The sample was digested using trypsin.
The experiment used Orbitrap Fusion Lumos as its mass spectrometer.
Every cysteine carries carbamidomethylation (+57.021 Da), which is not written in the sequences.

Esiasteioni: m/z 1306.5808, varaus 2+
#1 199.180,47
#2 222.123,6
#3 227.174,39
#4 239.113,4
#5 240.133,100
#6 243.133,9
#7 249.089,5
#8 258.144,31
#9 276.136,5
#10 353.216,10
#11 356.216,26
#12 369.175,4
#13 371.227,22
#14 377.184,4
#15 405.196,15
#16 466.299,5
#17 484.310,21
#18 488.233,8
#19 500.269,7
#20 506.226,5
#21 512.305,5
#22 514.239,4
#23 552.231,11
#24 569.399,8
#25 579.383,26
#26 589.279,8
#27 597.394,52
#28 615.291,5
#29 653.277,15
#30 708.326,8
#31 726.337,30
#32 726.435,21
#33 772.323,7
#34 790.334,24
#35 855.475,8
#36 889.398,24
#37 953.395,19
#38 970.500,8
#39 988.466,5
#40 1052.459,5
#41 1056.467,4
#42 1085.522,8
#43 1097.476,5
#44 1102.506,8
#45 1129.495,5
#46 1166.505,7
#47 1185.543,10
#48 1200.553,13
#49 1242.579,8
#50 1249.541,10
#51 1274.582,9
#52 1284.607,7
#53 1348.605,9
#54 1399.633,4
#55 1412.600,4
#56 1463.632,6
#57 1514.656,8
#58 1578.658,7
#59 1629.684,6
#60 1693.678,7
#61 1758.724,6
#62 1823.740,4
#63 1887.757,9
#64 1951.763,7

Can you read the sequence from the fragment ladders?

The precursor has m/z 1306.5808 and charge 2+, which gives a neutral mass of 2611.147 Da.

y series from the C-terminal end, starting value H2O + H+ (19.018):
y? 405.196: +386.178 = a gap, not read here
y? 552.231: +147.035 = M(+15.99)
y? 653.277: +101.046 = T
y? 790.334: +137.057 = H
y? 953.395: +163.061 = Y
y? 1052.459: +99.064 = V
y? 1166.505: +114.046 = N
y? 1412.600: +246.095 = maybe M(+15.99) + V; order not shown
Delta (MH+ - last y): 1199.55 = a gap, not read here

From the N-terminus, the b series, with one proton (1.007) as its origin:
b2 227.174: +226.167 = perhaps L/I + L/I
b3 356.216: +129.042 = E
b4 484.310: +128.094 = K
b5 597.394: +113.084 = L/I
b6 726.435: +129.041 = E
b7 855.475: +129.040 = E
b8 970.500: +115.025 = D
b9 1085.522: +115.022 = D
b10 1200.553: +115.031 = D

So far the sequence reads <226.167>EKLEEDDD<246.095>NVYHTM[Oxidation]<386.178>, with masses in place of the unread parts. L is written for L/I.

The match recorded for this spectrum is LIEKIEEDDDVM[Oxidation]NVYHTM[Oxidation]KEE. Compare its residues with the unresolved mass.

- LI: calculated 226.168, observed 226.167
- VM[Oxidation]: calculated 246.104, observed 246.095
- KEE: calculated 386.180, observed 386.178
Its calculated mass is 2611.167 Da, and the precursor gives 2611.147.

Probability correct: 99%
Explained peaks:
240.133,internal EK-H2O
597.394,b_5
199.180,a_2
227.174,b_2
258.144,internal EK
726.337,y_6-CH4SO
356.216,b_3
579.383,b_5-H2O
889.398,y_7-CH4SO
790.334,y_6
371.227,internal IEK
484.310,b_4
726.435,b_6
953.395,y_7
653.277,y_5
405.196,y_3
1200.553,b_10
552.231,y_4
1249.541,y_10-CH4SO
353.216,internal IEK-H2O
243.133,internal IE
1348.605,y_11-CH4SO
1274.582,prec-CH4SO++
1102.506,y_9-CH4SO
569.399,a_5
589.279,y_5-CH4SO
855.475,b_7
970.500,b_8
488.233,y_4-CH4SO
1085.522,b_9
1578.658,y_13-CH4SO
1951.763,y_16-CH4SO
772.323,y_6-H2O
500.269,internal EKIE
1166.505,y_9
1463.632,y_12-CH4SO
466.299,b_4-H2O
988.466,y_8-CH4SO
1052.459,y_8
249.089,internal TM[Oxidation]
506.226,internal TM[Oxidation]KE
276.136,internal M[Oxidation]K
514.239,internal NVYH
1412.600,y_11
377.184,internal TM[Oxidation]K
239.113,internal HT